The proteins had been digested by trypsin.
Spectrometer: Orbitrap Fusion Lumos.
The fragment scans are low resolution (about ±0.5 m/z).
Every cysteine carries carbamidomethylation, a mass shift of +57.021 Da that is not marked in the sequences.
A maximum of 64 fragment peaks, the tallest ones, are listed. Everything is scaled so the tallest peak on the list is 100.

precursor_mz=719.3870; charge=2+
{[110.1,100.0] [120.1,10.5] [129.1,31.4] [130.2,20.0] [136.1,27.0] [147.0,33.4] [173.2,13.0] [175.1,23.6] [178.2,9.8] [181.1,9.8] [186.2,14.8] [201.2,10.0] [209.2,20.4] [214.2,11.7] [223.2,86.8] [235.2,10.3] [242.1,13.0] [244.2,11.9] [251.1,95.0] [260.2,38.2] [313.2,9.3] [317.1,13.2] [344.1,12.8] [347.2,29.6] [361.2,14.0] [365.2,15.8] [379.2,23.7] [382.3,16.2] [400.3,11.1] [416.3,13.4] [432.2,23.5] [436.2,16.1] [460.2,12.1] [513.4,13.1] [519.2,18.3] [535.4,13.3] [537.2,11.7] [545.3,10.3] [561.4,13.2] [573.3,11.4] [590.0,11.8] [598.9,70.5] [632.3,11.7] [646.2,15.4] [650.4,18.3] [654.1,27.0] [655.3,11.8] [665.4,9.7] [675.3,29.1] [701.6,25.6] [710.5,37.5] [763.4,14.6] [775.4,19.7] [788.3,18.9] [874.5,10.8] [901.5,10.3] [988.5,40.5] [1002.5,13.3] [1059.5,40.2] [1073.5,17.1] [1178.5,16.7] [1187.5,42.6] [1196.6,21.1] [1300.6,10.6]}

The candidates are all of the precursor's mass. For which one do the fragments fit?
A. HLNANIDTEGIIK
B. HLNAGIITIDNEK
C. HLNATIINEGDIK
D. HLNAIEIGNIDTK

Candidate C.

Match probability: 99%
Peak annotations: y1 +K at 147.0 | y2 +I at 260.2 | y4 +GD at 432.2 | y5 +E at 561.4 | y6 +N at 675.3 | y7 +I at 788.3 | y8 +I at 901.5 | y9 +T at 1002.5 | y10 +A at 1073.5 | y11 +N at 1187.5 | y12 +L at 1300.6 | b2 +HL at 251.1 | b3 +N at 365.2 | b4 +A at 436.2 | b5 +T at 537.2 | b6 +I at 650.4 | b7 +I at 763.4 | b11 at 1178.5 | y1-H2O at 129.1 | y2-H2O at 242.1 | b3-H2O at 347.2 | b5-H2O at 519.2 | b6-H2O at 632.3 | b9-H2O at 988.5 | a2 at 223.2 | parent-H2O 2+ at 710.5